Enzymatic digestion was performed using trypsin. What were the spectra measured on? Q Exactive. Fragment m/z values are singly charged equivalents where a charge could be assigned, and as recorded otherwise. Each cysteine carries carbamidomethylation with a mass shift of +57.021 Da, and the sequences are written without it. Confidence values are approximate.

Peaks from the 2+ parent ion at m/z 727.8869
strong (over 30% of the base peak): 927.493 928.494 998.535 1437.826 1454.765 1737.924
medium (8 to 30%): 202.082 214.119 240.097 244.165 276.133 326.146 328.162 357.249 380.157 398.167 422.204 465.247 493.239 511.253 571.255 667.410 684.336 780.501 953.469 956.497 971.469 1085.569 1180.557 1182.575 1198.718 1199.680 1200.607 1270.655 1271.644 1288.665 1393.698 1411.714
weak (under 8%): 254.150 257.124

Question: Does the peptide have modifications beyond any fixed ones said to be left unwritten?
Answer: None to report.

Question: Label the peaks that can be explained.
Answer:
y2	244.165
internal AAN	257.124
y3	357.249
b6-17	511.253
internal PYFY	571.255
internal PYFYL	684.336
y7	927.493
y8	998.535
y9	1085.569
y10-17	1182.575
y11	1270.655
precursor	1454.765

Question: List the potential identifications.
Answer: {"LAANSAPYFYLPK": "99%"}

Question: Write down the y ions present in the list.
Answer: y2, y3, y7, y8, y9 and y11.

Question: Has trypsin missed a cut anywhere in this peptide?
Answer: Missed cleavages: none.

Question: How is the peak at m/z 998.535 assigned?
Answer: The signal at m/z 998.535 is annotated y8: the last 8 residues (APYFYLPK), charge 1+.